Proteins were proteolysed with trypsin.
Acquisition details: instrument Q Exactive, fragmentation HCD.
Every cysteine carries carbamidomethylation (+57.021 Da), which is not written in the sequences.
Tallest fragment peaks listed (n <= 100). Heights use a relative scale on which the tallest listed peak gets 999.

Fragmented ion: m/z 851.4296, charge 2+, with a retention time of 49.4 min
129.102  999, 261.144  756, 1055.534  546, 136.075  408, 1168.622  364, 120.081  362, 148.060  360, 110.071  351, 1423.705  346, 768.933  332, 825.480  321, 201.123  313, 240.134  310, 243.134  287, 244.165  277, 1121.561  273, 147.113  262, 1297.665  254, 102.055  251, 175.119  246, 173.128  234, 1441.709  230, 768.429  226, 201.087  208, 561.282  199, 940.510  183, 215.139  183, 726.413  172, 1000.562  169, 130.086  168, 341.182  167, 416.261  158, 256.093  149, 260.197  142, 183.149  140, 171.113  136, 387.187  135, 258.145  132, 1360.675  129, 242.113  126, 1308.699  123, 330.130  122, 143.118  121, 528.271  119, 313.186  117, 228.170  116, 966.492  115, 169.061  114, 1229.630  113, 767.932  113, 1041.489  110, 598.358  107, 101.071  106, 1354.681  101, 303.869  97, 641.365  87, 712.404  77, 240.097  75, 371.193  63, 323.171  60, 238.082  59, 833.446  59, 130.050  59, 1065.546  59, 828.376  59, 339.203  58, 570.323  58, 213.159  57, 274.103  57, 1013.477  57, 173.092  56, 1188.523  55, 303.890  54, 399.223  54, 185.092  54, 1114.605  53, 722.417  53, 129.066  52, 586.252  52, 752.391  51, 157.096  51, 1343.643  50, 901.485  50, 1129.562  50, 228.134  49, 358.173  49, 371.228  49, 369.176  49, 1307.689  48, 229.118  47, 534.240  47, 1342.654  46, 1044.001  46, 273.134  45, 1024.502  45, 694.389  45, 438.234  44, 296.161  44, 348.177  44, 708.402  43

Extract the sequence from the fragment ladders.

Since the precursor at m/z 851.4296 has charge 2+, its neutral mass is 1700.845 Da.

y series, read from the C-terminus, starting from water plus a proton (19.018):
y1 148.060: +129.042 = E
y2 261.144: +113.084 = L/I
y3 348.177: +87.033 = S
y ion 534.240: +186.063 = a gap that could be W, or A + D, or E + G
From the final y ion to the whole peptide (MH+): 1167.61 = an unread stretch

b ladder from the N-terminus, baseline proton = 1.007:
b2 228.170: +227.163 = a gap that could be K + V
b ion 598.358: +370.188 = an unread stretch
b ion 726.413: +128.055 = Q
b ion 825.480: +99.067 = V
b ion 940.510: +115.030 = D
b ion 1055.534: +115.024 = D
b ion 1168.622: +113.088 = L/I
b ion 1297.665: +129.043 = E
b ion 1354.681: +57.016 = G
b ion 1441.709: +87.028 = S
MH+ less water exceeds the last b ion by 242.13, corresponding to a gap that could be E + L/I, or K + N

What the steps support is <gap 227.163><gap 370.188>QVDDLEGSLE; they leave the rest open. L stands for leucine or isoleucine, which have the same mass.

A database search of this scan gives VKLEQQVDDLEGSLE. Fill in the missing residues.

VK weighs 227.163, for the gap of 227.163.
LEQ weighs 370.185, for the gap of 370.188.
Total: 1700.847 Da calculated, 1700.845 Da from the precursor.

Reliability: near certain
Fragment ions: 148.060: y1; 261.144: y2; 348.177: y3; 534.240: y5; 228.170: b2; 598.358: b5; 726.413: b6; 825.480: b7; 940.510: b8; 1055.534: b9; 528.271: b9++; 1168.622: b10; 1297.665: b11; 1354.681: b12; 1441.709: b13; 130.050: y1-H2O; 243.134: y2-H2O; 387.187: y4-H2O; 708.402: b6-H2O; 1423.705: b13-H2O; 240.134: int(GSL-H2O); 256.093: int(EGS-H2O); 258.145: int(GSL); 274.103: int(EGS); 330.130: int(VDD); 371.193: int(LEQ); 371.228: int(KLE); 101.071: Q immonium; 102.055: E immonium